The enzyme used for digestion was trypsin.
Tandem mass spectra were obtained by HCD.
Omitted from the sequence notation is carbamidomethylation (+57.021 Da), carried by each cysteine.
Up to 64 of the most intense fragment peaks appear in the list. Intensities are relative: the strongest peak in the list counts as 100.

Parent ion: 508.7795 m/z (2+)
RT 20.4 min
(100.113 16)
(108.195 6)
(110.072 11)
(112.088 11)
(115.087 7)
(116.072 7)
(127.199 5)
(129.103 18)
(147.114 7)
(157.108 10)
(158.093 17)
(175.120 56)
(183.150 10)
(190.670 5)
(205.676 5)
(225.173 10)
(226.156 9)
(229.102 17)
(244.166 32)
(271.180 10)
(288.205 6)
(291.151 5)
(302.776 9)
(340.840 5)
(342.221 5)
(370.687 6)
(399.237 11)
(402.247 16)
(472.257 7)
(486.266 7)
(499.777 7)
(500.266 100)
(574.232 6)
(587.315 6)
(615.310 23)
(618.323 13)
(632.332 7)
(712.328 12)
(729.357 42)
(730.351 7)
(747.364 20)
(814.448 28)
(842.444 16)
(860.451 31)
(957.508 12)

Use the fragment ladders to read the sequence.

A neutral mass of 1015.544 Da follows from the precursor at m/z 508.7795 with charge 2+.

Series: y; read from: C-terminus; start: water plus a proton (19.018):
y1 175.120: +156.102 = R
y2 288.205: +113.085 = L/I
y3 402.247: +114.042 = N
y5 618.323: +216.076 = perhaps D + T, or E + S (order unknown)
y6 747.364: +129.041 = E
y7 860.451: +113.087 = L/I
Mass difference, last y ion to MH+: 156.10 = R

The b series goes from the N-terminus, and its starting value is a proton (1.007):
b(n) 399.237: +398.230 = an unassigned stretch
b(n) 486.266: +87.029 = S
b(n) 615.310: +129.044 = E
b(n) 729.357: +114.047 = N
b(n) 842.444: +113.087 = L/I
Step from the last b ion to MH+ less water: 156.10 = R

It matches RIESENLR, which is 1015.541 Da by calculation. The ladders do not distinguish L from I.

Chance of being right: 0.99
Explained peaks:
500.266 → precursor-NH3^2
175.120 → y1
729.357 → b6
860.451 → y7
814.448 → a7
615.310 → b5
747.364 → y6
158.093 → y1-NH3
842.444 → b7
402.247 → y3
618.323 → y5
712.328 → b6-NH3
112.088 → imm. R-NH3
399.237 → b3
157.108 → y1-H2O
271.180 → y2-NH3
499.777 → precursor-H2O^2
486.266 → b4
587.315 → a5
288.205 → y2